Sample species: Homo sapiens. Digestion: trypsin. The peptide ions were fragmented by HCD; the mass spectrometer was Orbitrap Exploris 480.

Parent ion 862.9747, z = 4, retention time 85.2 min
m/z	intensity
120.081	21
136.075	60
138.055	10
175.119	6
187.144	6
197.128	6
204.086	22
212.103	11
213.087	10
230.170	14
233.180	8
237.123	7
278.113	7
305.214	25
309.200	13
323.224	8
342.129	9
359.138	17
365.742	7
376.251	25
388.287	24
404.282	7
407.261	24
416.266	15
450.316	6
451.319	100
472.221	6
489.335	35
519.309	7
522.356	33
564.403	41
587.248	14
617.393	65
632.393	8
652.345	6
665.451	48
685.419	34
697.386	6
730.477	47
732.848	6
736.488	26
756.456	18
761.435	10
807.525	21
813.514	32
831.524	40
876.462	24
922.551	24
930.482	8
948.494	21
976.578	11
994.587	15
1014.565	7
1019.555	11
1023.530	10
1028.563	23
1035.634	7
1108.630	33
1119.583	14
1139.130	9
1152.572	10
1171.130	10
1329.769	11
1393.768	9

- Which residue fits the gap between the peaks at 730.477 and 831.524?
  Taking the difference yields 101.047, in agreement with threonine (T), residue mass 101.048.

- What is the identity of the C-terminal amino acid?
  It is lysine (K).

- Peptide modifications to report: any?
  Yes (a TMTpro tag on the N-terminus, a TMTpro tag on K13, oxidation on M16 and a TMTpro tag on K23).

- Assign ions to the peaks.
  y1 +K[TMTpro] (451.319) | y2 +L (564.403) | y3 +T (665.451) | y4 +A (736.488) | y5 +A (807.525) | y6 +D (922.551) | y7 +I (1035.634) | y10 +PNM[Oxidation] (1393.768) | y10^2+ (697.386) | y16^2+ (1171.130) | b1 +[TMTpro]-A (376.251) | b2 +I (489.335) | b3 +Q (617.393) | b4 +L (730.477) | b5 +T (831.524) | b6 +Y (994.587) | b7 +N (1108.630) | b13^2+ (1028.563) | y10-CH4SO (1329.769) | y16-CH4SO^2+ (1139.130) | b5-H2O (813.514) | b6-H2O (976.578) | b13-H2O^2+ (1019.555) | int. NP (212.103) | int. PD (213.087) | int. YN (278.113) | int. PDE (342.129) | int. PNM[Oxidation] (359.138) | int. PNM[Oxidation]I (472.221) | int. PNM[Oxidation]ID (587.248) | int. PDESSK[TMTpro] (948.494) | immonium Y (136.075) | intact tag (305.214)

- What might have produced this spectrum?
  * [TMTpro]-AIQLTYNPDESSK[TMTpro]PNM[Oxidation]IDAATLK[TMTpro]	0.99

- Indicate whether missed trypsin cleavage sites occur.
  Missed sites: 0.

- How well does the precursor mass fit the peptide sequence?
  The mass error is -1.3 ppm, as the calculated m/z is 862.9758.